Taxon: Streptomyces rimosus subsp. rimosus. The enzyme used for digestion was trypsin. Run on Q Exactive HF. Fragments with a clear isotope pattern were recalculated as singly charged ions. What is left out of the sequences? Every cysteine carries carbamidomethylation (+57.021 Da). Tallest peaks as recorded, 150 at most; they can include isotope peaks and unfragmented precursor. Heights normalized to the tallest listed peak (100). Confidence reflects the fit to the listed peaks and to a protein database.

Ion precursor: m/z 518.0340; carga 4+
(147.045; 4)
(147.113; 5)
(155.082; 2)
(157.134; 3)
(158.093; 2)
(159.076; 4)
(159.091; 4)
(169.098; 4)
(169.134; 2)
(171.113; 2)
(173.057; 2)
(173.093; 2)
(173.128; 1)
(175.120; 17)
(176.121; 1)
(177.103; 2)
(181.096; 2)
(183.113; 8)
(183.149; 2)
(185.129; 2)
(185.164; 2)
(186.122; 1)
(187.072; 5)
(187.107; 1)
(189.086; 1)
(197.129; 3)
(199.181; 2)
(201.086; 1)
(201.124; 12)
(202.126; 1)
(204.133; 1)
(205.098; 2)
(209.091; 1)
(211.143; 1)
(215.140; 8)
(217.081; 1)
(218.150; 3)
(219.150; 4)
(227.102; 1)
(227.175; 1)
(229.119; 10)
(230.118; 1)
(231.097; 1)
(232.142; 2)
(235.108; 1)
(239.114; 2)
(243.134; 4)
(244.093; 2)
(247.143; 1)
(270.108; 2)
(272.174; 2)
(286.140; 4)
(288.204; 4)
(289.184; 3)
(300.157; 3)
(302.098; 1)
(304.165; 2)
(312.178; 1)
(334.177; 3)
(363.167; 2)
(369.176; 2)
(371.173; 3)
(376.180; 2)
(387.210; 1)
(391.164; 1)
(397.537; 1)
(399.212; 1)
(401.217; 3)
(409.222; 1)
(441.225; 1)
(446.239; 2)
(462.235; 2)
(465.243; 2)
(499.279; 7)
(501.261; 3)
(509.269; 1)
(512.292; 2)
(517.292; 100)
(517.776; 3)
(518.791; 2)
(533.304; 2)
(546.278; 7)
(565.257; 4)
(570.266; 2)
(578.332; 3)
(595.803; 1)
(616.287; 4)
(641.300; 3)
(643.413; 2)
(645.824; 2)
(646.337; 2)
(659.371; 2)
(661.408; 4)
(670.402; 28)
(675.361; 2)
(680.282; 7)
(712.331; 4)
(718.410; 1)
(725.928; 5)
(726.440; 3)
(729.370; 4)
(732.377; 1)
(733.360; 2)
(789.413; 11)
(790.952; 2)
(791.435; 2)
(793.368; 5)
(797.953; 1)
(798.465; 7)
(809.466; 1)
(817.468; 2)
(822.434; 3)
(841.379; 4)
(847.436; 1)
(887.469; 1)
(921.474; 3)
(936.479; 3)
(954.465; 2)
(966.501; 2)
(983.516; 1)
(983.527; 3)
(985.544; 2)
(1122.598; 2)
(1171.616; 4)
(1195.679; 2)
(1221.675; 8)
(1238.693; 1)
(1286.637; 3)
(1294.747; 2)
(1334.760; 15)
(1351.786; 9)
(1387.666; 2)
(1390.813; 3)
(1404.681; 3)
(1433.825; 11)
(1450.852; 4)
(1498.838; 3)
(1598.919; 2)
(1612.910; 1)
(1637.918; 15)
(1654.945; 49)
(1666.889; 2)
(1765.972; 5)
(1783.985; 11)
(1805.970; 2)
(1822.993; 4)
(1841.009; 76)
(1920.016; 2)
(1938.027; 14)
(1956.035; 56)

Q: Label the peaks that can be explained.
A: 158.093 y(1)-NH3 | 159.076 int GE-CO | 173.057 int DG | 175.120 y(1) | 176.121 y(1) 13C | 177.103 int GF-CO | 187.072 int GE | 189.086 int SE-CO | 201.124 a(2) | 202.126 a(2) 13C | 205.098 int GF | 209.091 int PE-H2O | 215.140 int EL-CO | 217.081 int SE | 219.150 int FV-CO | 227.102 int PE | 229.119 b(2) | 243.134 int EL | 244.093 int GEG | 247.143 int FV | 286.140 b(3) | 302.098 int DGE | 304.165 y(2) | 391.164 int GEGF | 401.217 y(3) | 670.402 y(5) | 725.928 y(12)++ | 790.952 y(13)-NH3++ | 966.501 y(8)-NH3 | 983.527 y(8) | 1122.598 y(9)-NH3 | 1221.675 y(10)-NH3 | 1238.693 y(10) | 1334.760 y(11)-NH3 | 1351.786 y(11) | 1433.825 y(12)-NH3 | 1450.852 y(12) | 1637.918 y(14)-NH3 | 1654.945 y(14) | 1765.972 b(16) | 1783.985 y(15) | 1822.993 y(16)-H2O | 1841.009 y(16) | 1938.027 y(17)-H2O | 1956.035 y(17)

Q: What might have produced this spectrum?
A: LDGEGFVIVRPSELRPER (confidence 99%)

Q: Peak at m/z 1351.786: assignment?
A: The ion at m/z 1351.786 is y(11), corresponding to the last 11 residues (IVRPSELRPER), charge 1+.